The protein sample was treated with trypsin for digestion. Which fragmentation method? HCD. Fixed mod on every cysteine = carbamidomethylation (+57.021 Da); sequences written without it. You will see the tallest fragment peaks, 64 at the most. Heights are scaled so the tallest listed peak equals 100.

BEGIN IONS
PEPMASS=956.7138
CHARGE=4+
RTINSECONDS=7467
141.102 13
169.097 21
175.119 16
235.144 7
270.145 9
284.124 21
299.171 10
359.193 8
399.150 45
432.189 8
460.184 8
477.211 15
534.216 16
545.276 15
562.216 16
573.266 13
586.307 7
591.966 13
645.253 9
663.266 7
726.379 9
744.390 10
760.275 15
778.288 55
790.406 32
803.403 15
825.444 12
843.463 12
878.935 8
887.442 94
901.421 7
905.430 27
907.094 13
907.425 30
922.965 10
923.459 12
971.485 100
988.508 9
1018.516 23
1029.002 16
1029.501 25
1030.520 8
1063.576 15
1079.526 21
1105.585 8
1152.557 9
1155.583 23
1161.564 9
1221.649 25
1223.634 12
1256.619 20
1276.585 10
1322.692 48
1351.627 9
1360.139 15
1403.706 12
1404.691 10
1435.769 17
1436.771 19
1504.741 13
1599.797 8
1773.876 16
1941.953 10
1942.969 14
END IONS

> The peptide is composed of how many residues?
Peptide length = 36 residues.

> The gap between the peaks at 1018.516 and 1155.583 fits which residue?
It works out to 137.067, which fits histidine (H) (residue mass 137.059).

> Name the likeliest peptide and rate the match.
GSITSVQAVYVPADDYTDPAPATTFTHLDATTNLDR 99%

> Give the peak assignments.
141.102  internal PA-CO
169.097  internal PA
175.119  y1
270.145  internal PAT
284.124  internal PAD
299.171  internal VQA
359.193  b4
399.150  internal PADD
562.216  internal PADDY
591.966  y16+++
663.266  internal PADDYT
726.379  b8-H2O
744.390  b8
790.406  y7
803.403  y14++
825.444  b9-H2O
843.463  b9
878.935  y16-NH3++
887.442  y16++
905.430  y8
907.094  y25+++
907.425  y25+++ M+1
922.965  y17++
923.459  y17++ M+1
971.485  y18++
988.508  b10-H2O
1018.516  y9
1029.002  y19++
1029.501  y19++ M+1
1079.526  y20++
1105.585  b11
1152.557  y21-NH3++
1155.583  y10
1256.619  y11
1351.627  y25-NH3++
1360.139  y25++
1403.706  y12
1504.741  y13
1773.876  y16
1941.953  y18
1942.969  y18 M+1

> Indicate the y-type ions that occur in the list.
y1, y7, y8, y9, y10, y11, y12, y13, y14, y16, y17, y18, y19, y20 and y25.

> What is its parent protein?
ATP synthase subunit beta (atpD, Q6MGM7, Bdellovibrio bacteriovorus), residues 295 to 330.